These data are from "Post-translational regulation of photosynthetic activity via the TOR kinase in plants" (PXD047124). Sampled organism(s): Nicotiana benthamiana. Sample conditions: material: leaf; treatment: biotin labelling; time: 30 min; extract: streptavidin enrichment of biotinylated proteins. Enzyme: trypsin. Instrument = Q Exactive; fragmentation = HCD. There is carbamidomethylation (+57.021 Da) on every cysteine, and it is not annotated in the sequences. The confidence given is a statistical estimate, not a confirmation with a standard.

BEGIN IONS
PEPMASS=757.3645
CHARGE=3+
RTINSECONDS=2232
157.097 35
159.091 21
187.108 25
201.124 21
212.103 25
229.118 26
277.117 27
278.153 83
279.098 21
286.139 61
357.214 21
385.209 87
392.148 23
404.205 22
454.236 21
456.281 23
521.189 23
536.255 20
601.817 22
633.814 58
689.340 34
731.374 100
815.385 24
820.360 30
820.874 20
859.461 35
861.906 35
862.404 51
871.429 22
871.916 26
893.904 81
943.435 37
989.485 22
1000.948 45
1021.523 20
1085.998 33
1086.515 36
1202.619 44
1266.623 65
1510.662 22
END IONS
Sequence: VGLDVFEDEPYM(+15.99)KPGLADMK
Confidence: 0.99
Modifications: oxidation on M12
Calculated mass: 2269.0647 Da
Error: +3.1 ppm
Intensity explained: 76%
Cleavages seen: 10 of 19
Neutral mass: 2269.072 Da
Stretches of unproven order: E7-E9, P10-M12, P14-D18, M19-K20
Ion assignments:
- y2, 278.15
- y7, 731.37
- y8, 859.46
- y11, 1266.62
- y11²⁺, 633.81
- y14²⁺, 820.36
- y15²⁺, 893.90
- y16²⁺, 943.44
- y17²⁺, 1000.95
- y19²⁺, 1086.00
- b2, 157.10
- b4, 385.21
- y9-NH3, 989.49
- y11-CH4SO, 1202.62
- y11-CH4SO²⁺, 601.82
- y12-H2O²⁺, 689.34
- y15-CH4SO²⁺, 861.91
- a4, 357.21
- int LD-CO, 201.12
- int LD, 229.12
- int FE, 277.12
- int GLD, 286.14
- int FEDE, 521.19
- int PYM(+15.99)K, 536.26
- y15-CH4SO²⁺ isotope, 862.40